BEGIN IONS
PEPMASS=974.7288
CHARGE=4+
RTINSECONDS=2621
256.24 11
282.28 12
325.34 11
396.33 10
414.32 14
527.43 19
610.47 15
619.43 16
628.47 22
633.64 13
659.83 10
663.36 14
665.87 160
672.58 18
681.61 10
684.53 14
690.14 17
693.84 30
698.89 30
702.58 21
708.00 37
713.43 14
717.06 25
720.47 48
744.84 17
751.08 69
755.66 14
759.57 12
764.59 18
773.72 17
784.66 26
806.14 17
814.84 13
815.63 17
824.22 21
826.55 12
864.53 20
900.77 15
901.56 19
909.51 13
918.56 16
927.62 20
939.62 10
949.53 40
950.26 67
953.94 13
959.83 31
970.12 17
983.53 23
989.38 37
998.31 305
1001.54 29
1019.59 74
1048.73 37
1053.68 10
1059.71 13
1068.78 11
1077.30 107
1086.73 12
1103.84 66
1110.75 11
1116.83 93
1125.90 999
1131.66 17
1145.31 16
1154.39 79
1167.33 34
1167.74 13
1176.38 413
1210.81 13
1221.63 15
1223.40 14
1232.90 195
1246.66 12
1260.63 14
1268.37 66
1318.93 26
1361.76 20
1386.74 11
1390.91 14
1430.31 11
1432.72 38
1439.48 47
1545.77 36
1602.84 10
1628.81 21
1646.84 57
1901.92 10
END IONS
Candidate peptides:
1. TGKSGTSTPTTPGSTAITPGTPPSYSSRTPGTPGTPSYSR	fairly high
Elemental formula: C165H263N47O62
Precursor mass error: -0.3 ppm
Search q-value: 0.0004
Protein's organism: Pogona vitticeps
Observed mass: 3894.886 Da
Assigned peaks: 1125.90 -> y22^2, 1176.38 -> y23^2, 998.31 -> y19^2, 1232.90 -> y24^2, 665.87 -> y19^3, 1077.30 -> y21^2, 1019.59 -> b11, 751.08 -> y22^3, 1268.37 -> y25^2, 1646.84 -> b18, 720.47 -> b8, 1439.48 -> y29^2, 949.53 -> y18^2, 1432.72 -> b16, 1545.77 -> b17, 1167.33 -> y23-H2O^2, 959.83 -> y29^3, 1001.54 -> b11-H2O, 1318.93 -> y26^2, 784.66 -> y23^3, 717.06 -> b16^2, 824.22 -> b18^2, 1628.81 -> b18-H2O, 927.62 -> y28^3, 1361.76 -> b15

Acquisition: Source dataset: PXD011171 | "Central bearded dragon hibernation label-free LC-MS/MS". Species of origin: Pogona vitticeps. The digesting enzyme was trypsin. What were the spectra measured on? Orbitrap Fusion Lumos. Fragment masses are of low resolution, good to about 0.5 m/z.